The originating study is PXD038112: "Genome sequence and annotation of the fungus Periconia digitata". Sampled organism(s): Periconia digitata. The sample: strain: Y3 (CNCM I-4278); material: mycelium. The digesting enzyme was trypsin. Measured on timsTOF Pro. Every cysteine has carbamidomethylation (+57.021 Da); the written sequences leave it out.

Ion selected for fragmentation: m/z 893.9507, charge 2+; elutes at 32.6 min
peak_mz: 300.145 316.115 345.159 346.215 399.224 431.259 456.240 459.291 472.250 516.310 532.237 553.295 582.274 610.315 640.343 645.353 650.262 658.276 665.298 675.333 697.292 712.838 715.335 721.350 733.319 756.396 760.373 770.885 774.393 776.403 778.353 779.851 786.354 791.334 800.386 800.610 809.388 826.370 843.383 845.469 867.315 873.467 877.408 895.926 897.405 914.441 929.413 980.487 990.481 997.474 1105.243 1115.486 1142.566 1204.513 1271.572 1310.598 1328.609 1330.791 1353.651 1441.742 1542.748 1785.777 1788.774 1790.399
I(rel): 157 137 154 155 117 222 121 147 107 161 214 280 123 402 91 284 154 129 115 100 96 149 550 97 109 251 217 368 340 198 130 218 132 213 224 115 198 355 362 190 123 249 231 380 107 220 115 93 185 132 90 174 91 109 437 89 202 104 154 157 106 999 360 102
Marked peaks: y6 = 715.335, y7 = 843.383, y8 = 914.441, y10 = 1142.566, y11 = 1271.572, y12 = 1328.609, y13^2 = 721.350, y14^2 = 770.885, b3 = 346.215, b4 = 459.291, b5 = 516.310, b6 = 645.353, b7 = 774.393, b8 = 873.467, y7-NH3 = 826.370, y8-NH3 = 897.405, y12-H2O = 1310.598, y13-NH3^2 = 712.838, b7-H2O = 756.396, a8 = 845.469, int(VLGE) = 399.224
Sequences that fit:
#1 VFVLGEEVAQYNGAYK | high, 99%
Modified residues: none
Precursor mass error: -3.9 ppm
Explained intensity: 38%
Bond coverage: 9 of 15
Protein match: Pyruvate dehydrogenase E1 component subunit beta (PDIGIT_LOCUS13560, A0A9W4XQC4)
Measured neutral mass: 1785.887 Da